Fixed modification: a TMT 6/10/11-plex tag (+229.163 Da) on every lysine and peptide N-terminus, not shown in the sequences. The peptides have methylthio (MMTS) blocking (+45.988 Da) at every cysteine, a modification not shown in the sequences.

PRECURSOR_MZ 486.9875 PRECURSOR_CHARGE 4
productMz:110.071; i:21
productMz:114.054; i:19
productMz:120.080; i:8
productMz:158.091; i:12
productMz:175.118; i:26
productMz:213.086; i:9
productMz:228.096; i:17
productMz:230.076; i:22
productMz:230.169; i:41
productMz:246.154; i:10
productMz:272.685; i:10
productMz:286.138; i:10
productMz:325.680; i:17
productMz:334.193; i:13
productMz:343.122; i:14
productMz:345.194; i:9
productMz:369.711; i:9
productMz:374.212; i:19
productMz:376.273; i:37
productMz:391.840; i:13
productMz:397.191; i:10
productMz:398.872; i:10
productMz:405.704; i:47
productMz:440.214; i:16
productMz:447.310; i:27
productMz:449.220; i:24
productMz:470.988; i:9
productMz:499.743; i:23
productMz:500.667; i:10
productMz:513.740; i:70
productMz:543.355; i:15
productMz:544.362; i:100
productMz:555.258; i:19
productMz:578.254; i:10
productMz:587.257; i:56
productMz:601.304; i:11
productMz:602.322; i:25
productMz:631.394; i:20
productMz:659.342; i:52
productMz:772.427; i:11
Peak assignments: 175.118 = y1; 246.154 = y2; 374.212 = y3; 602.322 = y5; 659.342 = y6; 772.427 = y7; 345.194 = b1; 405.704 = b5^2+; 449.220 = b6^2+; 513.740 = b7^2+; 587.257 = b8^2+; 391.840 = b8^3+; 158.091 = y1-NH3; 397.191 = b5-NH3^2+; 440.214 = b6-H2O^2+; 578.254 = b8-H2O^2+; 470.988 = parent-CH4SO^4+; 286.138 = internal IGD; 110.071 = imm(H); 230.169 = tag ion
Possible sequences:
#1 DRGHDSEM[+15.9949]IGDLQAR 0.99
Mods: oxidation on M8 | Elemental formula: C75[13C]4H130N25[15N]O29S | Calculated mass: 1943.9322 Da | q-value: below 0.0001 | Neutral mass: 1943.921 Da

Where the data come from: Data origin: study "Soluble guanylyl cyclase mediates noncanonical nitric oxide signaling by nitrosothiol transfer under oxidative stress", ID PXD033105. Species listed for the study: Mus musculus and Rattus norvegicus. Cleaved with trypsin. For these measurements the instrument was Q Exactive HF.